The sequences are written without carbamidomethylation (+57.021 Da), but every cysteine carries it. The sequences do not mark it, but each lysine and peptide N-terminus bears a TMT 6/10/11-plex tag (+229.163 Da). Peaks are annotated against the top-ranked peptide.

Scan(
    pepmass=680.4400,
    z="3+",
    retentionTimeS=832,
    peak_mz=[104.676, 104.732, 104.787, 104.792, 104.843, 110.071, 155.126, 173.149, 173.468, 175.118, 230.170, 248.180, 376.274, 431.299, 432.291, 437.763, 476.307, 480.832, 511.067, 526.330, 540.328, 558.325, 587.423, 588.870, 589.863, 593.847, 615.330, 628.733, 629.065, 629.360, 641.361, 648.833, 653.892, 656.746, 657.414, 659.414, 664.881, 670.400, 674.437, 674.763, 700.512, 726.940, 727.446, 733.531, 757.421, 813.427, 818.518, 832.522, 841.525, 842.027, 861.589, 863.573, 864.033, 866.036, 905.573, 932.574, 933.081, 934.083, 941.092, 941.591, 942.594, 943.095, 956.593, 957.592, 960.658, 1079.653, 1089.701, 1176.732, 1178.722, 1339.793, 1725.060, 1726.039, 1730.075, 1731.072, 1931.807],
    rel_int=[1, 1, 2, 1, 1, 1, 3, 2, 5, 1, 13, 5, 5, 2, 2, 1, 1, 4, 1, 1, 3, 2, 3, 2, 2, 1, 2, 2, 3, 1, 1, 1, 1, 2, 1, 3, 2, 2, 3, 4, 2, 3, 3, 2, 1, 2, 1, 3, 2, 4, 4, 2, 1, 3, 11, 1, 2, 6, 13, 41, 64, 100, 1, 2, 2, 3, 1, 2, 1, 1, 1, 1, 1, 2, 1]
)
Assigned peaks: 376.274 -> y1; 733.531 -> y2; 861.589 -> y3; 431.299 -> y3^2; 960.658 -> y4; 480.832 -> y4^2; 1089.701 -> y5; 1176.732 -> y6; 588.870 -> y6^2; 1339.793 -> y7; 670.400 -> y7^2; 726.940 -> y8^2; 587.423 -> b1; 700.512 -> b2; 863.573 -> b3; 432.291 -> b3^2; 1079.653 -> b5; 540.328 -> b5^2; 1178.722 -> b6; 589.863 -> b6^2; 653.892 -> b7^2; 832.522 -> b8^2; 674.437 -> parent-H2O^3; 674.763 -> parent-NH3^3; 230.170 -> intact tag; 727.446 -> y8^2 13C
Peptide matches: {"KIYSEVQKK": "very strong, 99%"}
Calculated mass: 2038.2962 Da | Mass error: +1.0 ppm | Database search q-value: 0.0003 | From protein: Putative curved DNA-binding protein (CTHT_0023380, G0S4S7) | Species: Chaetomium thermophilum | Order not fixed by the main ion series: none

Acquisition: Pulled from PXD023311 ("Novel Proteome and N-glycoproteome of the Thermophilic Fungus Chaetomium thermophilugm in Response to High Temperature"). The biological source of the sample is Thermochaetoides thermophila. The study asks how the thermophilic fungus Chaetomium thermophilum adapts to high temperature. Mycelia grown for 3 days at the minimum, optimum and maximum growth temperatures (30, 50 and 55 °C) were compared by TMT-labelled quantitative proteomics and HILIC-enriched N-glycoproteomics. Conditions of this sample: strain: CGMCC 3.17990; material: mycelium; medium: CCM medium; time: 3 days growth; temperature: 30, 50 and 55 °C mixed in one TMT set; fraction: 6. Proteolytic enzyme: trypsin. Setup: Q Exactive Plus, HCD.